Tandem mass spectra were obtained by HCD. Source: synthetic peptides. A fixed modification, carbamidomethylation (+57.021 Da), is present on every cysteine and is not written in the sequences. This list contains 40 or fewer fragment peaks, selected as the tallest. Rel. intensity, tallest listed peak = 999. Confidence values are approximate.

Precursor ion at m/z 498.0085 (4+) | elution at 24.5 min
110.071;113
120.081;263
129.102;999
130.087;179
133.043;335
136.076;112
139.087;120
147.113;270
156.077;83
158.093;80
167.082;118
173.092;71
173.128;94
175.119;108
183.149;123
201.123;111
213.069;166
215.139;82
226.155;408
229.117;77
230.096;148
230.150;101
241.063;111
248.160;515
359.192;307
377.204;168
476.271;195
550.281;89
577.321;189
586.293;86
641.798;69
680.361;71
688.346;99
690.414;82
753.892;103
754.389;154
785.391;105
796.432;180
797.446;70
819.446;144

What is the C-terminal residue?
K, that is, lysine.

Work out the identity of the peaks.
- 120.081: imm. F
- 129.102: y1-18
- 130.087: y1-17
- 133.043: a1
- 147.113: y1
- 173.128: int. TV-28
- 201.123: int. TV
- 215.139: int. LT
- 226.155: int. PK
- 229.117: int. VE
- 230.096: a2
- 230.150: y2-18
- 248.160: y2
- 359.192: y3-18
- 377.204: y3
- 476.271: y4
- 577.321: y5
- 641.798: b11-17(2+)
- 680.361: y12(2+)
- 688.346: int. PKFSNN
- 753.892: y13(2+)
- 754.389: y13(2+) isotope
- 819.446: y7

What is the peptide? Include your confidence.
#1 CPPKFSNNPKELTVETK (prob. 99%)